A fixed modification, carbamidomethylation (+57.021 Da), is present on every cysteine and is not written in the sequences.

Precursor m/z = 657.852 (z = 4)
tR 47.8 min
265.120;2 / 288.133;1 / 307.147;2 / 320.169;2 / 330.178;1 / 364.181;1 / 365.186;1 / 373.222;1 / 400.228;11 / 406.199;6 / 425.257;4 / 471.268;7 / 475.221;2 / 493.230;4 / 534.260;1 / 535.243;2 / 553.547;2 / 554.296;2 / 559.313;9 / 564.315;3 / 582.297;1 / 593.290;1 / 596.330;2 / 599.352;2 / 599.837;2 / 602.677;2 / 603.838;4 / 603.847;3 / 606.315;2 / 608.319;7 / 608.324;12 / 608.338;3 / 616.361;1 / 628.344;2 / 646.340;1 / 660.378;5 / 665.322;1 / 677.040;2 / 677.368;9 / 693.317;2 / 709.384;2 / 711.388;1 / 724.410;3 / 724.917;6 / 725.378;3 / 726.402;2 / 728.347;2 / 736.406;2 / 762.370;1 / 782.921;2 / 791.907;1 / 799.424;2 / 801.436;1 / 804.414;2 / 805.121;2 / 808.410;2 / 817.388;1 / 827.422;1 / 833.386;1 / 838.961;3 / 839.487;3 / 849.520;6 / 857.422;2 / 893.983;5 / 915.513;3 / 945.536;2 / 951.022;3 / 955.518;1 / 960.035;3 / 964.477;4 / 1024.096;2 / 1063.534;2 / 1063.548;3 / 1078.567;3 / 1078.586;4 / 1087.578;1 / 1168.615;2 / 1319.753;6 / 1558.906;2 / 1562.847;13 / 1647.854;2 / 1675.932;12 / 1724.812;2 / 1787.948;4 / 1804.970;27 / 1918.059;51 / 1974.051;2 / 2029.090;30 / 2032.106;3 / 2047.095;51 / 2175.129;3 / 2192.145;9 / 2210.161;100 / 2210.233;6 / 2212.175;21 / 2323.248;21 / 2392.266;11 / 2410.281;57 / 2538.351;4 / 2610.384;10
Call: AFSLYELELDQIKNDLKHAPQR
Assignment confidence: 0.99
Molecular formula: C118H186N32O36 | Theoretical neutral mass: 2627.3708 Da | From protein: T9SS C-terminal target domain-containing protein (D1632_16740, A0A3M7L8S5) | Location: 46-67 | Taxon: Chryseobacterium nematophagum | Neutral mass: 2627.379 Da | Residues the ladder does not order: A1-F2, N14-D15, L16-K17, P20-R22
Ions assigned: b3-H2O (288.133), y3 (400.228), int LYE (406.199), y7(2+) (425.257), y4 (471.268), int SLYE (493.230), int YELE (535.243), a5 (554.296), y14(3+) (559.313), b5 (582.297), y10(2+) (603.838), y5 (608.324), y11(2+) (660.378), b6-H2O (693.317), y12(2+) (724.410), y15-H2O(2+) (893.983), y16-NH3(2+) (951.022), y9 (1078.567), y11 (1319.753), y13 (1562.847), y14 (1675.932), y15-NH3 (1787.948), y15 (1804.970), y16 (1918.059), y17-H2O (2029.090), y17 (2047.095), y18-H2O (2192.145), y18 (2210.161), y19 (2323.248), y20-H2O (2392.266), y20 (2410.281)

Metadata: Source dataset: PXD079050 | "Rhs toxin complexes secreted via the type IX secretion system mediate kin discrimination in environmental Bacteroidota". organism=Chryseobacterium nematophagum. Conditions of this sample: material: culture supernatant (secreted proteins); genotype: wild type; time: overnight culture; extract: TCA precipitation. Digestion of the proteins employed trypsin. MS instrument: timsTOF HT.